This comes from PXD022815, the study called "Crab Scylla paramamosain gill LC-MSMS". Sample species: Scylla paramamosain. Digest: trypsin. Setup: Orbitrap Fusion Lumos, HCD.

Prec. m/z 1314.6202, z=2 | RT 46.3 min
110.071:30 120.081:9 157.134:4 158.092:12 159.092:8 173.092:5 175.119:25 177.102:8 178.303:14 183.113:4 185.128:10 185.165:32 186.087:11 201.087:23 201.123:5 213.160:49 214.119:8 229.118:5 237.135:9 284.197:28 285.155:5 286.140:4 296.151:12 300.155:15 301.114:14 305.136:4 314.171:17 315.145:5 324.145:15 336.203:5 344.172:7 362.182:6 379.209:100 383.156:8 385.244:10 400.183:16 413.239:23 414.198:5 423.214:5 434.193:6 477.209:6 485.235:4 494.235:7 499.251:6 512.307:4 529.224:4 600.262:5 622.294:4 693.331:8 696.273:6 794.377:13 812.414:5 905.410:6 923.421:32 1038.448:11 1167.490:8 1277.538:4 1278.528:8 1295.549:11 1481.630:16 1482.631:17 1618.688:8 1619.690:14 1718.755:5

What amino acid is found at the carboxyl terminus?
Arginine (R).

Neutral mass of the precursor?
Subtract 1.00728 from the m/z and multiply the result by 2: 2627.226 Da.

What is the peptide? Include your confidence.
VLAEVNADVVHWQEDETAQDGFR
Confidence: confident, 99%
Could also be: -

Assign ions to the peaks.
| m/z | ion |
|---|---|
| 110.071 | immonium H |
| 120.081 | immonium F |
| 157.134 | int LA-CO |
| 158.092 | y1-NH3 |
| 159.092 | immonium W |
| 173.092 | int TA |
| 175.119 | y1 |
| 185.128 | int LA |
| 185.165 | a2 |
| 186.087 | int NA |
| 201.087 | int AE |
| 201.123 | int EV-CO |
| 213.160 | b2 |
| 214.119 | int VN |
| 229.118 | int EV |
| 237.135 | int VH |
| 284.197 | b3 |
| 285.155 | int VNA |
| 286.140 | int ADV |
| 296.151 | int HW-CO |
| 300.155 | int AEV |
| 301.114 | int NAD |
| 314.171 | int LAE |
| 315.145 | int WQ |
| 324.145 | int HW |
| 336.203 | int VVH |
| 362.182 | y3-NH3 |
| 379.209 | y3 |
| 385.244 | a4 |
| 400.183 | int VNAD |
| 413.239 | b4 |
| 414.198 | int AEVN |
| 423.214 | int VHW |
| 477.209 | y4-NH3 |
| 494.235 | y4 |
| 512.307 | b5 |
| 622.294 | y5 |
| 693.331 | y6 |
| 794.377 | y7 |
| 812.414 | b8 |
| 905.410 | y8-H2O |
| 923.421 | y8 |
| 1038.448 | y9 |
| 1167.490 | y10 |
| 1277.538 | y11-H2O |
| 1278.528 | y11-NH3 |
| 1295.549 | y11 |
| 1481.630 | y12 |
| 1482.631 | y12 M+1 |
| 1618.688 | y13 |
| 1619.690 | y13 M+1 |

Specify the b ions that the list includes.
b2, b3, b4, b5 and b8.

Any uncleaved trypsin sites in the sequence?
No.

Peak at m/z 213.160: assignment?
Assignment for m/z 213.160: b2, i.e. the first 2 residues (VL), charge 1+.

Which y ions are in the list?
y1, y3, y4, y5, y6, y7, y8, y9, y10, y11, y12 and y13.